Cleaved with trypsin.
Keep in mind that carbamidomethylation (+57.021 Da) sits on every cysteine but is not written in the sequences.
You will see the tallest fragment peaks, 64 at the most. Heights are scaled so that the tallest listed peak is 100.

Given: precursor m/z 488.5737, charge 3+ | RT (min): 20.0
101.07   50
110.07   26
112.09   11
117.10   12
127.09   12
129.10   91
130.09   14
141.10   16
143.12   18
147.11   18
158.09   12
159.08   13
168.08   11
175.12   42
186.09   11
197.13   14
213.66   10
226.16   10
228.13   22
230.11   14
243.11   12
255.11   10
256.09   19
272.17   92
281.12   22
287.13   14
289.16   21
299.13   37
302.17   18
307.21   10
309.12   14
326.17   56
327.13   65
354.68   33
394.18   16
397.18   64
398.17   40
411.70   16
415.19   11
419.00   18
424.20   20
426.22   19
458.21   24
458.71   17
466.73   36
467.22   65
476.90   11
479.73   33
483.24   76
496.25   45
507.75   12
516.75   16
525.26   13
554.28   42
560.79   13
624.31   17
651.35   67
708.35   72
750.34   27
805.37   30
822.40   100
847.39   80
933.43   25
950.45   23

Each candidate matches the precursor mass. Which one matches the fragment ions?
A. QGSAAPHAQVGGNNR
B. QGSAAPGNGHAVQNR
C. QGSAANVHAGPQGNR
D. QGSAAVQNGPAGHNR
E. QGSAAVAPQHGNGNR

Candidate D, QGSAAVQNGPAGHNR. b and y ions with a match: 6 for A, 6 for B, 6 for C, 15 for D and 7 for E.

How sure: 99%
Marked peaks: a1+ at 101.07, H immonium at 110.07, R-NH3 immonium at 112.09, a2+ at 158.09, internal-SA at 159.08, b2-H2O+ at 168.08, y1+ at 175.12, b2+ at 186.09, internal-VQ at 228.13, internal-SAA at 230.11, internal-QN at 243.11, b3-H2O+ at 255.11, b3-NH3+ at 256.09, internal-GSAA at 287.13, y2+ at 289.16, y6++ at 326.17, b4-NH3+ at 327.13, y7++ at 354.68, b5-H2O+ at 397.18, b5-NH3+ at 398.17, y8++ at 411.70, b5+ at 415.19, y3+ at 426.22, y9-NH3++ at 467.22, y4+ at 483.24, b6-H2O+ at 496.25, y10-NH3++ at 516.75, y10++ at 525.26, y5+ at 554.28, y11++ at 560.79, b7-H2O+ at 624.31, y7+ at 708.35, y8-NH3+ at 805.37, y8+ at 822.40, y9-NH3+ at 933.43, y9+ at 950.45